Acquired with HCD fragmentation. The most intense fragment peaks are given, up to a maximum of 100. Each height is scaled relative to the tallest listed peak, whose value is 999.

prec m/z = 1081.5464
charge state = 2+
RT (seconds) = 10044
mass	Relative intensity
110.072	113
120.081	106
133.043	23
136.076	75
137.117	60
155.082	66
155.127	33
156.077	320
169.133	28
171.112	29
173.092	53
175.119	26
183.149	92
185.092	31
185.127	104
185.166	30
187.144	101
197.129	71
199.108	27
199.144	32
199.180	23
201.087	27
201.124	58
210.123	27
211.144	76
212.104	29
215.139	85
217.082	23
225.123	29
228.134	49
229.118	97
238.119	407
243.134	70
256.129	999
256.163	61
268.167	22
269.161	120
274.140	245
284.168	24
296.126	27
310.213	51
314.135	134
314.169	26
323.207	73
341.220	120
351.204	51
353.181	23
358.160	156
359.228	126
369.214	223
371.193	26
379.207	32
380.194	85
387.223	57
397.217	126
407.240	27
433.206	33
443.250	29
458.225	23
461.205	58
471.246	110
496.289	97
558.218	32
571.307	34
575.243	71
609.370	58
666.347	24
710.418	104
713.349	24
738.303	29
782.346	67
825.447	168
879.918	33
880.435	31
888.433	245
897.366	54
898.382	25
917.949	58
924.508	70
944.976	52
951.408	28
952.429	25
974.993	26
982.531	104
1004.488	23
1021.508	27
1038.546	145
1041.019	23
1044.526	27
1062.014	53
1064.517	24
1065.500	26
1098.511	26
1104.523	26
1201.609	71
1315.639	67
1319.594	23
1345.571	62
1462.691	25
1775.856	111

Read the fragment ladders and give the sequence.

Taking the precursor at m/z 1081.5464 with its charge of 2+, we get a neutral mass of 2161.078 Da.

y-ion series, C-terminus onward, starting at 19.018 (water plus a proton):
y1 156.077: +137.059 = H
y2 269.161: +113.084 = L/I
y3 397.217: +128.056 = Q
y4 496.289: +99.072 = V
y5 609.370: +113.081 = L/I
y6 710.418: +101.048 = T
y7 825.447: +115.029 = D
y8 924.508: +99.061 = V
y9 1038.546: +114.038 = N
y10 1201.609: +163.063 = Y
y? 1775.856: +574.247 = a gap (residues unknown)
Subtracting the last y ion from MH+: 386.23 = a gap (residues unknown)

b ions read from the N-terminal end; the starting point is a proton (1.007):
b2 173.092: +172.085 = a gap that could be A + T
b3 274.140: +101.048 = T
b4 387.223: +113.083 = L/I

From these steps alone: <172.085>TL<574.247>YNVDTLVQLH. L = Leu or Ile.

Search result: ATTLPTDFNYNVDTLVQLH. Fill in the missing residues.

- AT: calculated 172.085, observed 172.085
- PTDFN: calculated 574.239, observed 574.247
The whole peptide comes to 2161.069 Da, against 2161.078 measured.

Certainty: confident, 99%
Peak annotations: immonium H 110.07, immonium F 120.08, immonium Y 136.08, b2-H2O 155.08, y1 156.08, int. PT-CO 171.11, b2 173.09, int. LP-CO 183.15, int. TL-CO 187.14, int. TL-H2O 197.13, int. PT 199.11, int. LP 211.14, int. TL 215.14, int. TD 217.08, int. VQ 228.13, b3-H2O 256.13, y2 269.16, b3 274.14, int. PTD-H2O 296.13, int. PTD 314.14, int. LVQ 341.22, a4 359.23, b4-H2O 369.21, y3-H2O 379.21, y3-NH3 380.19, b4 387.22, y3 397.22, int. PTDF 461.21, y4 496.29, int. PTDFN 575.24, y5 609.37, y6 710.42, y7 825.45, y15-NH3 2+ 879.92, y15 2+ 888.43, y8 924.51, y16 2+ 944.98, y9 1038.55, y10 1201.61, y15 1775.86